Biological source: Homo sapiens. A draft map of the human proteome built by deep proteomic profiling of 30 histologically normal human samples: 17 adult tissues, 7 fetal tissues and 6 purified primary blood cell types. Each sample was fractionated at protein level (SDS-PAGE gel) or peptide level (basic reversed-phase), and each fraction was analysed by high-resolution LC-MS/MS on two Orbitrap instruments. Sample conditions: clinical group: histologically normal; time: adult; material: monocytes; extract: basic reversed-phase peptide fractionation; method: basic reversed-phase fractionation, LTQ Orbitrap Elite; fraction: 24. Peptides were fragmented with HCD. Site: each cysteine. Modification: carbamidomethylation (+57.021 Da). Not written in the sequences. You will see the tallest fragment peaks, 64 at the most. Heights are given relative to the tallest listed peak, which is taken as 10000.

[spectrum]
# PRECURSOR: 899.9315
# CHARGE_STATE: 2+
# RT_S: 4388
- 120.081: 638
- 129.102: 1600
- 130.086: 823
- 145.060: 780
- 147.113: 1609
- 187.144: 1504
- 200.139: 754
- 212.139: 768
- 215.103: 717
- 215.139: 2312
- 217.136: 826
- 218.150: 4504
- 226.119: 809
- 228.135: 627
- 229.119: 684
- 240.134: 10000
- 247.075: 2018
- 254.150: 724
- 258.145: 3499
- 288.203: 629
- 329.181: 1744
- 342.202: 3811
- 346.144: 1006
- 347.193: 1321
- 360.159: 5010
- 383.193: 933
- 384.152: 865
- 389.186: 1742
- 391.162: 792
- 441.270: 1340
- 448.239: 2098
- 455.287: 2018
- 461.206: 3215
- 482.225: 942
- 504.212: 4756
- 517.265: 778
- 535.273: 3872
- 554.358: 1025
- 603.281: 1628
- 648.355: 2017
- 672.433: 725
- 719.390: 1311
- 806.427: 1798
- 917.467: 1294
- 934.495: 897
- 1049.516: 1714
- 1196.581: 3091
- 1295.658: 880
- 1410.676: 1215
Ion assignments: y1 +K = 147.113, y2 +A = 218.150, y3 +E = 347.193, y4 +T = 448.239, y5 +S = 535.273, y6 +L = 648.355, y7 +A = 719.390, y8 +S = 806.427, y10 +DQ = 1049.516, y11 +F = 1196.581, y12 +V = 1295.658, y13 +D = 1410.676, b1 +[Carbamyl]-T = 145.060, b2 +I = 258.145, b3 +M = 389.186, b4 +D = 504.212, b5 +V = 603.281, y1-H2O = 129.102, y1-NH3 = 130.086, y2-H2O = 200.139, y3-H2O = 329.181, y5-H2O = 517.265, b2-H2O = 240.134, int(DV) = 215.103, int(MD) = 247.075, int(MDV) = 346.144, int(IMD) = 360.159, int(FDQ) = 391.162, immonium F = 120.081
Top hit: [Carbamyl]-TIMDVFDQSALSTEAK (confidence 0.99)
Modified residues: carbamylation on the N-terminus | Chemical formula: C76H123N19O29S | Precursor error: +1.6 ppm | From protein: Maspardin (SPG21, Q9NZD8) | Measured neutral mass: 1797.848 Da | Stretches of unproven order: D7-Q8